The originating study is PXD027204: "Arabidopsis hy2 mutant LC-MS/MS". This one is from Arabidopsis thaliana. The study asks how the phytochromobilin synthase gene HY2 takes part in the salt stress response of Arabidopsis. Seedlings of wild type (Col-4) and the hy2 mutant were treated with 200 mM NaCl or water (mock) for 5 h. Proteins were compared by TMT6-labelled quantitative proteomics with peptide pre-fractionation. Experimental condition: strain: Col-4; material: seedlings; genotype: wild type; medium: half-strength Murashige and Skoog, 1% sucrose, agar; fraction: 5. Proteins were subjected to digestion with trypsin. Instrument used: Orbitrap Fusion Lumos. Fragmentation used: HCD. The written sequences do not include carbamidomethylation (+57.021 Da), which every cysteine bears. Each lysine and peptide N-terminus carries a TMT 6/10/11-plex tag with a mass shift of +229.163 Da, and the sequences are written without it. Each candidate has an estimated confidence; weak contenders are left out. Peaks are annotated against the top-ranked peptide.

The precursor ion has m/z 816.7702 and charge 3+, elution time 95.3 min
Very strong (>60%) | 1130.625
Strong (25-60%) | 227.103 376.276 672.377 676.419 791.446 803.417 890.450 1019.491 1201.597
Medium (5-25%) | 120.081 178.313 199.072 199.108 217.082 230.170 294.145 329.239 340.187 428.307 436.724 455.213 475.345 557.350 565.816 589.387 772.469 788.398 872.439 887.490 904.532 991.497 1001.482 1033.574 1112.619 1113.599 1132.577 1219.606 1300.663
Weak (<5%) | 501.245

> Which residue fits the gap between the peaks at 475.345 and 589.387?
gap=114.042; residue=asparagine (N); residue mass=114.043

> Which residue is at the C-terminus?
Lysine, K.

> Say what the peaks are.
y1 +K: 376.276
y2 +V: 475.345
y3 +N: 589.387
y4 +S: 676.419
y5 +D: 791.446
y6 +L: 904.532
y7 +E: 1033.574
y8 +P: 1130.625
y8 2+: 565.816
b1 +V: 329.239
b2 +V: 428.307
b3 +E: 557.350
b4 +D: 672.377
b5 +M: 803.417
b6 +S: 890.450
b7 +E: 1019.491
b8 +L: 1132.577
b9 +S: 1219.606
y8-H2O: 1112.619
y8-NH3: 1113.599
b6-H2O: 872.439
b7-H2O: 1001.482
b9-H2O: 1201.597
b10-H2O: 1300.663
a7: 991.497
internal SE-H2O: 199.072
internal PE-CO: 199.108
internal SE: 217.082
internal PE: 227.103
internal PEL: 340.187
internal PELD: 455.213
intact tag: 230.170

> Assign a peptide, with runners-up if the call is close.
1. VVEDMSELSVPELDSNVK, firm

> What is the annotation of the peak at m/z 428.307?
m/z 428.307 is identified as b2, representing the first 2 residues (VV), charge 1+.

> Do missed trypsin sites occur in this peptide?
There are none.

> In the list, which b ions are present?
b1, b2, b3, b4, b5, b6, b7, b8 and b9.

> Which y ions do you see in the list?
y1, y2, y3, y4, y5, y6, y7 and y8.